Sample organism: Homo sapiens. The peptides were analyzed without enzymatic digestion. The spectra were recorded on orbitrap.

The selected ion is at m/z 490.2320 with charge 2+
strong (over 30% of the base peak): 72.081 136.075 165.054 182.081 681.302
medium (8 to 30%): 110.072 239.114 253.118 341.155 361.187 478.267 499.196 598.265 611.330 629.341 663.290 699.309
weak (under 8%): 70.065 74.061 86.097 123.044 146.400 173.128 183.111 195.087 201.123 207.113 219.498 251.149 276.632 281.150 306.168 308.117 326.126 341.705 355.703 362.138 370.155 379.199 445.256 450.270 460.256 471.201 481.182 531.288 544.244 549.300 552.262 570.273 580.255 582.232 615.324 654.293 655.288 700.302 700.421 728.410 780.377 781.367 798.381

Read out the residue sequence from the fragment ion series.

Precursor m/z = 490.2320, charge = 2+, neutral mass = 978.449 Da.

The b-ion series, read from the N-terminus, with a start of 1.007 (one proton):
b2 239.114: +238.107 = a gap that could be H + T
b3 370.155: +131.041 = M
b4 499.196: +129.041 = E
b5 598.265: +99.069 = V
b6 699.309: +101.044 = T
b7 798.381: +99.072 = V
From: last b ion; to: whole peptide (MH+ - H2O); difference: 163.07 = Y

Result: <238.107>MEVTVY, incomplete where a mass is shown.

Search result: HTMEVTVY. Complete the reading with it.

HT weighs 238.107, for the gap of 238.107.
Whole peptide: calculated 978.448 Da, measured 978.449.

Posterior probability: 0.99
Annotation: 72.081: immonium V, 74.061: immonium T, 110.072: immonium H, 136.075: immonium Y, 173.128: VT-CO internal, 182.081: y1, 183.111: VT-H2O internal, 201.123: VT internal, 239.114: b2, 281.150: y2, 341.155: b6-H2O^2, 362.138: TME internal, 370.155: b3, 471.201: a4, 481.182: b4-H2O, 499.196: b4, 570.273: a5, 580.255: b5-H2O, 598.265: b5, 681.302: b6-H2O, 699.309: b6, 780.377: b7-H2O, 798.381: b7